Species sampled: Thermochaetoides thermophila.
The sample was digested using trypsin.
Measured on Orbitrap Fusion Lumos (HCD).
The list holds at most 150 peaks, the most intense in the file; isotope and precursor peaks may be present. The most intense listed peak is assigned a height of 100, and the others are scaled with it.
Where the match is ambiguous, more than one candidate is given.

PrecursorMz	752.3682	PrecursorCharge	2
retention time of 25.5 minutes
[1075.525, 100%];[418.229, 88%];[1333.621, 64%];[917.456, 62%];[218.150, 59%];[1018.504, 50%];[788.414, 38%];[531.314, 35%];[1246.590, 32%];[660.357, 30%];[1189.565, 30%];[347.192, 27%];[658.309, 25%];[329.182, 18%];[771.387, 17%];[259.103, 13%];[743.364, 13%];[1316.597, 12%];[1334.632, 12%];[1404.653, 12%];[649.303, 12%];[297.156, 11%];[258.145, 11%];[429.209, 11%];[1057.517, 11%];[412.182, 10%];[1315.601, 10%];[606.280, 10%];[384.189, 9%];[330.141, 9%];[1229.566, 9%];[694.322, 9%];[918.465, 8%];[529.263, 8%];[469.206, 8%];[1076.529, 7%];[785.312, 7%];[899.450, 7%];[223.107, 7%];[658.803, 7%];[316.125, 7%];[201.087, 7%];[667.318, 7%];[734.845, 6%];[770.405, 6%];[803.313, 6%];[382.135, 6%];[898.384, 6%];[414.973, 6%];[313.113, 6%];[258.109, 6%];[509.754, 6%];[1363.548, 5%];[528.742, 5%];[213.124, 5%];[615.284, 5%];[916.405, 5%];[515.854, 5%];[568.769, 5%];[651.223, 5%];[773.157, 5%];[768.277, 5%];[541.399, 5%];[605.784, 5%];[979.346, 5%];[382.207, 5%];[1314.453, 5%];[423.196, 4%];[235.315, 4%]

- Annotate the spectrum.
  - y2 +AK, 218.15
- y3 +E, 347.19
- y4 +A, 418.23
- y5 +I, 531.31
- y6 +E, 660.36
- y7 +Q, 788.41
- y8 +E, 917.46
- y9 +T, 1018.50
- y9^2, 509.75
- y10 +G, 1075.53
- y11 +N, 1189.57
- y12 +G, 1246.59
- y13 +S, 1333.62
- y13^2, 667.32
- y14 +A, 1404.65
- b3 +VAS, 258.15
- b5 +GN, 429.21
- y3-18, 329.18
- y7-18, 770.41
- y7-17, 771.39
- y8-18, 899.45
- y10-18, 1057.52
- y10-18^2, 529.26
- y12-17, 1229.57
- y12-17^2, 615.28
- y13-18, 1315.60
- y13-17, 1316.60
- y13-18^2, 658.31
- y14-17^2, 694.32
- b4-18, 297.16
- b5-17, 412.18
- b6-17, 469.21
- parent-18^2, 743.36
- internal AE, 201.09
- internal EQ, 258.11
- internal SGN, 259.10
- internal SGNG, 316.13
- internal ASGN, 330.14
- y8+i, 918.47
- y10+i, 1076.53
- y13+i, 1334.63

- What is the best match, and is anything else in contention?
  * VASGNGTEQEIAEAK - firm

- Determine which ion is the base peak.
  What appears at m/z 1075.525 is y10, namely the last 10 residues (GTEQEIAEAK), charge 1+.

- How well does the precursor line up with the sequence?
  Theoretical m/z 752.3679; mass error +0.4 ppm.

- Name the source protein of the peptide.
  ATP synthase subunit delta, mitochondrial (CTHT_0024170, G0S5B0, Chaetomium thermophilum), residues 137 to 151.

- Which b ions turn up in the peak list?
  b3 and b5.